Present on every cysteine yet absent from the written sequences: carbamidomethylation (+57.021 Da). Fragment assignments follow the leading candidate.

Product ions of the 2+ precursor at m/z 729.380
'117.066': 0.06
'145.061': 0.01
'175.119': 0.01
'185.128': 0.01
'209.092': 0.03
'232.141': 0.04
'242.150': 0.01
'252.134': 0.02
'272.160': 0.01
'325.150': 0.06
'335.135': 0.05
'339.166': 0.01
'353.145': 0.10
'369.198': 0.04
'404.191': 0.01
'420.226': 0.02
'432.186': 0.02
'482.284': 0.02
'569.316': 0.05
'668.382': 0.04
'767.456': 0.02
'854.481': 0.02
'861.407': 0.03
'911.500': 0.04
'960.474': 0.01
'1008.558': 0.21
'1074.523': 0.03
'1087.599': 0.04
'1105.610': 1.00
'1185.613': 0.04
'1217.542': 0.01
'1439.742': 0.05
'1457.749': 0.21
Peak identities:
int(GS-CO)	117.066
int(GS)	145.061
y1+	175.119
b2+	209.092
y2+	232.141
int(PPG)	252.134
a4+	325.150
b4-H2O+	335.135
int(PGSP)	339.166
b4+	353.145
y3+	369.198
b5-H2O+	432.186
y4+	482.284
y5+	569.316
y6+	668.382
y7+	767.456
y8+	854.481
y9+	911.500
y10+	1008.558
y11-H2O+	1087.599
y11+	1105.610
precursor+	1457.749
ID: [Gln->pyro-Glu]-QPGSPPGSVVSLHGR
Estimated confidence: 0.99
Modified residues: cyclisation to pyroglutamate on the N-terminus; Calculated mass: 1456.7423 Da; Bond coverage: 12 of 14; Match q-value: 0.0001

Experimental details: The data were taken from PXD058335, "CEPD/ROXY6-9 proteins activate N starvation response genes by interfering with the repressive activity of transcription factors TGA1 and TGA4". Species sampled: Arabidopsis thaliana. Proximity labeling (TurboID) was used to identify proteins near the glutaredoxin-like protein ROXY9/CEPD in Arabidopsis roots, to understand how CEPDs activate nitrogen starvation response genes through TGA1/TGA4 transcription factors. Roots from UBQ10:HA2-TurboID-ROXY9 lines (cepd quadruple mutant background) and a UBQ10:HA2-TurboID control line, grown under full-nutrition or full-to-low nitrogen transfer regimes, were biotin-labeled in 4 independent experiments. Roots labeled with 150 µM biotin for 1 h; streptavidin bead enrichment of biotinylated proteins, SDS-PAGE in-gel trypsin digest, C18 StageTip cleanup; nanoLC-MS/MS on Q Exactive HF, DDA top10 HCD. Conditions of this sample: strain: Col-0; material: root; treatment: biotin 150 µM, 1 h; extract: streptavidin pull-down of biotinylated proteins. The digest was prepared with trypsin. Analysis was carried out on Q Exactive HF. Multiply charged fragments may be listed at their singly charged m/z, since the data were charge-deconvoluted.